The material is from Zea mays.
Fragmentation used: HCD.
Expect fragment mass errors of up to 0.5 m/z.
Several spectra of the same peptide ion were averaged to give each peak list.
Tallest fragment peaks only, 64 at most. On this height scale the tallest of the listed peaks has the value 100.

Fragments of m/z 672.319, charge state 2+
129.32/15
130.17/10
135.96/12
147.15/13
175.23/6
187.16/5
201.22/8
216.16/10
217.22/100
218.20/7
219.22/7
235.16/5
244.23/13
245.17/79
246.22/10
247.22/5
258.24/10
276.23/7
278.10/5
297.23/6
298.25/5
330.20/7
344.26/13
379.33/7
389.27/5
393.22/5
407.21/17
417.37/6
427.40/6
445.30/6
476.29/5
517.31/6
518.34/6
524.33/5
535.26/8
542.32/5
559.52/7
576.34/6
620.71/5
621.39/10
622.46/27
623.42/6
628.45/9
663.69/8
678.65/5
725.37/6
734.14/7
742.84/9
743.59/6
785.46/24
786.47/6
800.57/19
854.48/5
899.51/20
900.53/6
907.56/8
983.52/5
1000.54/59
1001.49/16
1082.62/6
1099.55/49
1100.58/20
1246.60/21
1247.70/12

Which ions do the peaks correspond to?
147.15 y(1), 276.23 y(2), 407.21 y(3), 535.26 y(4), 622.46 y(5), 785.46 y(6), 393.22 y(6)^2+, 899.51 y(7), 1000.54 y(8), 1099.55 y(9), 1246.60 y(10), 245.17 b(2), 344.26 b(3), 445.30 b(4), 258.24 y(2)-H2O, 389.27 y(3)-H2O, 517.31 y(4)-H2O, 983.52 y(8)-NH3, 1082.62 y(9)-NH3, 427.40 b(4)-H2O, 542.32 b(5)-NH3, 217.22 a(2), 417.37 a(4), 135.96 immonium Y, 623.42 y(5) M+1, 786.47 y(6) M+1, 900.53 y(7) M+1, 1001.49 y(8) M+1, 1100.58 y(9) M+1, 1247.70 y(10) M+1

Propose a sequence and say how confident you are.
PFVTNYSQMEK
Confidence: very high, 99%

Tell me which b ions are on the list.
b2, b3 and b4.